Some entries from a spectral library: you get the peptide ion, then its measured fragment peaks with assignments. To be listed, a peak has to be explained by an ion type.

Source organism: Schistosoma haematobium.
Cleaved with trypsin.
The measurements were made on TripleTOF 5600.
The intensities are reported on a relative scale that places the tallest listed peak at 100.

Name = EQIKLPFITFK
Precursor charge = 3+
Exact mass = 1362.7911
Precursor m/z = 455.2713
| m/z | height | label |
| --- | --- | --- |
| 86.10 | 45 | imm L/I |
| 120.08 | 39 | imm F |
| 129.10 | 72 | y1-H2O+ |
| 147.11 | 28 | y1+ |
| 217.13 | 25 | internal PF-CO |
| 240.10 | 25 | b2-H2O+ |
| 245.13 | 22 | internal PF |
| 258.11 | 17 | b2+ |
| 294.18 | 42 | y2+ |
| 376.73 | 39 | y6++ |
| 395.23 | 72 | y3+ |
| 481.28 | 33 | b4-H2O+ |
| 486.31 | 17 | internal KLPF |
| 497.31 | 20 | y8++ |
| 508.31 | 100 | y4+ |
| 553.85 | 17 | y9++ |
| 594.35 | 31 | b5-H2O+ |
| 655.39 | 75 | y5+ |
| 691.42 | 31 | b6-H2O+ |
| 752.45 | 94 | y6+ |
| 838.48 | 50 | b7-H2O+ |
| 865.53 | 39 | y7+ |
P(correct): 0.99

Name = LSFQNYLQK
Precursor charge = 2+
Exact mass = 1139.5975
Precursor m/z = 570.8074
| m/z | height | label |
| --- | --- | --- |
| 86.10 | 57 | imm L/I |
| 120.08 | 57 | imm F |
| 129.10 | 10 | y1-H2O+ |
| 130.09 | 7 | y1-NH3+ |
| 136.08 | 9 | imm Y |
| 147.11 | 13 | y1+ |
| 173.13 | 26 | a2+ |
| 201.12 | 26 | b2+ |
| 207.11 | 29 | internal SF-CO |
| 235.11 | 10 | internal SF |
| 242.15 | 9 | internal LQ |
| 243.11 | 11 | internal QN |
| 250.12 | 14 | internal NY-CO |
| 257.16 | 17 | y2-H2O+ |
| 258.15 | 29 | y2-NH3+ |
| 275.17 | 24 | y2+ |
| 276.14 | 30 | internal FQ |
| 278.12 | 13 | internal NY |
| 330.18 | 13 | b3-H2O+ |
| 388.26 | 29 | y3+ |
| 390.18 | 12 | internal FQN |
| 391.20 | 18 | internal NYL |
| 406.17 | 15 | internal QNY |
| 551.32 | 24 | y4+ |
| 553.24 | 8 | internal FQNY |
| 648.34 | 10 | y5-NH3+ |
| 665.36 | 65 | y5+ |
| 793.42 | 48 | y6+ |
| 940.49 | 100 | y7+ |
| 1010.50 | 8 | y8-NH3+ |
| 1027.53 | 66 | y8+ |
| 1140.61 | 41 | precursor+ |
P(correct): 0.99